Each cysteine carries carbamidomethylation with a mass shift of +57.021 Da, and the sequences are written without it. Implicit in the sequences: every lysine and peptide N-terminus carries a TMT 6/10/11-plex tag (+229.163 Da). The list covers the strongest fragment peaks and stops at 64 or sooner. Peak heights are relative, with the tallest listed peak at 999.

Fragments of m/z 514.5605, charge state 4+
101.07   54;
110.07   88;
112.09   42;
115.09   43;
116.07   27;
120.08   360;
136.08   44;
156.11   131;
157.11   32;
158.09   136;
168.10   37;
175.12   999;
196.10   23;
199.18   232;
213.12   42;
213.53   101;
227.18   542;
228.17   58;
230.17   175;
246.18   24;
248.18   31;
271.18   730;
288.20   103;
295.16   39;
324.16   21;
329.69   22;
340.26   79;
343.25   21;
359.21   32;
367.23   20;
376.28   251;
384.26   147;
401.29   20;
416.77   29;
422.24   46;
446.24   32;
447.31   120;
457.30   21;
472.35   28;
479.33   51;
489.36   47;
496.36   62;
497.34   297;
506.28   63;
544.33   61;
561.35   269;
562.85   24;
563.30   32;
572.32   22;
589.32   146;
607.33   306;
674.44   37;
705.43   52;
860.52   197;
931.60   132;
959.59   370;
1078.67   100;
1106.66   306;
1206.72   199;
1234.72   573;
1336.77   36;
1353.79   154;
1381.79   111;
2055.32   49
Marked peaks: 101.07 [imm Q], 120.08 [imm F], 230.17 [cleaved tag], 376.28 [y1], 446.24 [b2], 447.31 [y2], 544.33 [y3-NH3], 561.35 [y3], 674.44 [y4], 860.52 [b4], 931.60 [a5], 959.59 [b5], 1078.67 [a6], 1106.66 [b6], 1206.72 [a7], 1234.72 [b7], 1353.79 [a8], 1381.79 [b8]
Possible identities:
#1 TDGKVFQFLNAK	99%
Modifications: only the fixed ones
Monoisotopic mass: 2054.2133 Da
Precursor mass error: -0.2 ppm
Intensity explained: 40%
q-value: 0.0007
Source protein: Large ribosomal subunit protein eL24 (RPL24, P83731)
Position in protein: 24-35
Order taken from the database: T1-D2, G3-K4

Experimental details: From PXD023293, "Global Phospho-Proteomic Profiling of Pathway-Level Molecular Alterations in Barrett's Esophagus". The sample was obtained from Homo sapiens. Sample details: material: esophageal biopsy; multiplexed: Barrett's esophagus, paired adjacent normal and non-Barrett's control biopsies. Proteins were digested with trypsin. Recorded on Q Exactive HF-X. Peaks come from MaxQuant's processed lists, in which most multiply charged fragments are given as 1+.